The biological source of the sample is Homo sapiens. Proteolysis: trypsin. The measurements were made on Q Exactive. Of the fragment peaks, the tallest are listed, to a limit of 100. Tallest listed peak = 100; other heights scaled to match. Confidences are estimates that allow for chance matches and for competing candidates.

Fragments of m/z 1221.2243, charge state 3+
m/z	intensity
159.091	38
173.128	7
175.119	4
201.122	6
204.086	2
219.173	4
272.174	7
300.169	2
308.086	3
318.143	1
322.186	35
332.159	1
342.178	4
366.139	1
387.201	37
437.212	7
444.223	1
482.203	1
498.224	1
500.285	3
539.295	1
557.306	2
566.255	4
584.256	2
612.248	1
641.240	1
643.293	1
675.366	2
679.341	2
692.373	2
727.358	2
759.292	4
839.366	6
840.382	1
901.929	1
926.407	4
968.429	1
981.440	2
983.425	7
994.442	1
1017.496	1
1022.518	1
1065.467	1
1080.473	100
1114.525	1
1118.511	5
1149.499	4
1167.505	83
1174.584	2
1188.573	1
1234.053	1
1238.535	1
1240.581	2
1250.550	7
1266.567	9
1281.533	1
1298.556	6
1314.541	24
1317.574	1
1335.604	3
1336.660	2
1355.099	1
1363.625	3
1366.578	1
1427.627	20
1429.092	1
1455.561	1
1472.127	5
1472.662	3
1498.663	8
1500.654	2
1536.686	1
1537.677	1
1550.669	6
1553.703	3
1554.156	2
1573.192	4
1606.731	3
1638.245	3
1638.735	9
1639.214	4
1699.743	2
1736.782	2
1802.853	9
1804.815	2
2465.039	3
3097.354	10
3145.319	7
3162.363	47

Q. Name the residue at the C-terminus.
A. Arginine, i.e. R.

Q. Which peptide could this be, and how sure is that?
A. SLWIGYSFLMHTGAGDQGGGQALM[Oxidation]SPGSC[Carbamidomethyl]LEDFR (near certain, 99%)

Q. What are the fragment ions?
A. 1080.473 is y9 | 1167.505 is y10 | 3162.363 is y30 | 159.091 is imm W | 387.201 is b3 | 322.186 is y2 | 1314.541 is y11 | 1427.627 is y12 | 1498.663 is y13 | 173.128 is a2 | 983.425 is y8 | 1250.550 is y11-CH4SO | 3145.319 is y30-NH3 | 272.174 is internal LW-CO | 437.212 is y3 | 201.122 is b2 | 839.366 is y6 | 175.119 is y1 | 566.255 is y4 | 1149.499 is y10-H2O | 926.407 is y7 | 500.285 is b4 | 1363.625 is y12-CH4SO | 557.306 is b5 | 584.256 is y10 2+ | 679.341 is y5 | 981.440 is b19-NH3 2+ | 300.169 is internal LW | 539.295 is b5-H2O

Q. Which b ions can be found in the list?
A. b2, b3, b4 and b5.

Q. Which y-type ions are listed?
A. y1, y2, y3, y4, y5, y6, y7, y8, y9, y10, y11, y12, y13 and y30.

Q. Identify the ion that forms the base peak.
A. Ion y9 is the peak at m/z 1080.473: the last 9 residues (PGSCLEDFR), charge 1+.

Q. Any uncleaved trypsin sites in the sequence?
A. None.